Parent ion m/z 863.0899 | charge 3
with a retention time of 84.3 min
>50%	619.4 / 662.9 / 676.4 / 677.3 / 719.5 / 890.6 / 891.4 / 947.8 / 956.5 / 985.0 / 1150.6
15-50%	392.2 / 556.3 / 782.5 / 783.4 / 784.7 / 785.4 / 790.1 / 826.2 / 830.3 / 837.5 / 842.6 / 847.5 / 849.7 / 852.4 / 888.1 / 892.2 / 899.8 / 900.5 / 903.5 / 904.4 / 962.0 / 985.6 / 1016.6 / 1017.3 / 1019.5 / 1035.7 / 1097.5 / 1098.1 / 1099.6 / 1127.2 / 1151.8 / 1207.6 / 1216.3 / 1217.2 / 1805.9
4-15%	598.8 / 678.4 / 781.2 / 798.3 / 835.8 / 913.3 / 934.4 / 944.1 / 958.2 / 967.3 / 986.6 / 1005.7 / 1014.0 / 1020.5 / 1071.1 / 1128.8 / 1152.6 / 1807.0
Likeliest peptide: (tmtpro)-NHPEPSTEQIMETLGGNLC(cam)R, 0.99
Mods: a TMTpro tag on the N-terminus and carbamidomethylation on C19 | Share of listed intensity explained: 55% | Cleavages seen: 10 of 19 | Taxon: Mus musculus | Precursor neutral mass: 2586.248 Da
Assignments: y6 at 676.4 | b10^2 at 719.5 | b14-H2O^2 at 947.8 | b15^2 at 985.0 | b14^2 at 956.5 | y8 at 890.6 | y10 at 1150.6 | y6+i at 677.3 | y5 at 619.4 | b9^2 at 662.9 | b4 at 782.5 | b2 at 556.3 | b11^2 at 785.4 | y9 at 1019.5 | y16^2 at 903.5 | y10+i at 1151.8 | b12^2 at 849.7 | b18^2 at 1127.2 | y18^2 at 1016.6 | y16 at 1805.9 | b8^2 at 598.8 | y16+i at 1807.0 | y9+i at 1020.5

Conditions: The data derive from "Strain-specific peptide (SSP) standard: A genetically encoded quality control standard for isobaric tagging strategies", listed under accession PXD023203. Sample source (organism): Mus musculus. Proteolysis: trypsin. Instrument used: Orbitrap Eclipse. Fragmentation used: CID. Fragment masses are of low resolution, good to about 0.5 m/z.